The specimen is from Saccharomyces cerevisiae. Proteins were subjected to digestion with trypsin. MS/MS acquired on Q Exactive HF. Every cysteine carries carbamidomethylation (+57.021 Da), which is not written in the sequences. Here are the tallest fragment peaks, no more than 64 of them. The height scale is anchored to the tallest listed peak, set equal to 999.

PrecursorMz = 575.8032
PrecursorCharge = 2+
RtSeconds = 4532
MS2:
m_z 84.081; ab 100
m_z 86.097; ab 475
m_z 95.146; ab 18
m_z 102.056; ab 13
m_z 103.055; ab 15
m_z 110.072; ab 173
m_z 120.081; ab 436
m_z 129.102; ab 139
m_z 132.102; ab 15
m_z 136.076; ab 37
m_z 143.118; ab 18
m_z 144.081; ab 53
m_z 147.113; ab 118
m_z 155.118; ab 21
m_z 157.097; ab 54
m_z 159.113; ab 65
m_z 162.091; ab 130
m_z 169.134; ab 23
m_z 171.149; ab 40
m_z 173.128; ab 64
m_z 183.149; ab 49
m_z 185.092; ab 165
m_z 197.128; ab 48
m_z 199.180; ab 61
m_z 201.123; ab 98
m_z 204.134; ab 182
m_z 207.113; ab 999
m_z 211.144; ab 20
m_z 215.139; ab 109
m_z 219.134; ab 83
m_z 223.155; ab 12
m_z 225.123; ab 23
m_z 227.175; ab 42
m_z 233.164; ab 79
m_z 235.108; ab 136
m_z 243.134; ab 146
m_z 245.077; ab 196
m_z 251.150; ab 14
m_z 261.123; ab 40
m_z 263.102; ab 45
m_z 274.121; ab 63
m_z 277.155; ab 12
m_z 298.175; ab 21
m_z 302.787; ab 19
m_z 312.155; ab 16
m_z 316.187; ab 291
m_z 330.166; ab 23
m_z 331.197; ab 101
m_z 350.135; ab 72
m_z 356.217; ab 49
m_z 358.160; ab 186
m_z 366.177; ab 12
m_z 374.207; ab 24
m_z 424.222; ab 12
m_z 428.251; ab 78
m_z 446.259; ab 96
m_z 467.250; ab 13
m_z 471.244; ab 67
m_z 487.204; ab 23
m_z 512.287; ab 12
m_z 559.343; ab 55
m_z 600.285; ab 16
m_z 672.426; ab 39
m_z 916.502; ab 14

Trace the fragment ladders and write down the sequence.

Taking the precursor at m/z 575.8032 with its charge of 2+, we get a neutral mass of 1149.592 Da.

From the C-terminus, the y series, with water plus one proton (19.018) as its origin:
y1 147.113: +128.095 = K
y2 204.134: +57.021 = G
y4 446.259: +242.125 = a mass that would fit E + L/I, or K + N
y5 559.343: +113.084 = L/I
y6 672.426: +113.083 = L/I
y8 916.502: +244.076 = a mass that would fit D + E, or M(+15.99) + P
Intact peptide (MH+) less the final y ion: 234.10 = a mass that would fit A + Y, or F + S, or H + P

b series, read from the N-terminus, starting from a proton (1.007):
b2 235.108: +234.101 = a mass that would fit A + Y, or F + S, or H + P
b3 350.135: +115.027 = D

Joining the ladders at b 350.135 and y 672.426: 129.05 = E

Result: {234.101}DELL{242.125}GK, incomplete where a mass is shown. Any L could be I.

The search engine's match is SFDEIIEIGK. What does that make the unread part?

234.101 Da is SF, whose residues add up to 234.100.
242.125 Da is EI, whose residues add up to 242.127.
The peptide's calculated mass is 1149.592 Da.

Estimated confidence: confident, 99%
What each peak is:
a2: 207.113
imm. L/I: 86.097
imm. F: 120.081
int(DE): 245.077
int(DEI): 358.160
y2: 204.134
int(EI): 243.134
y1-H2O: 129.102
b2: 235.108
y1: 147.113
int(EI-CO): 215.139
imm. K-NH3: 84.081
y4: 446.259
y4-H2O: 428.251
b3: 350.135
int(DEII): 471.244
int(II-CO): 199.180
y5: 559.343
int(EII): 356.217
int(FD): 263.102
int(II): 227.175
y6: 672.426
int(EI-H2O): 225.123
y8: 916.502
imm. E: 102.056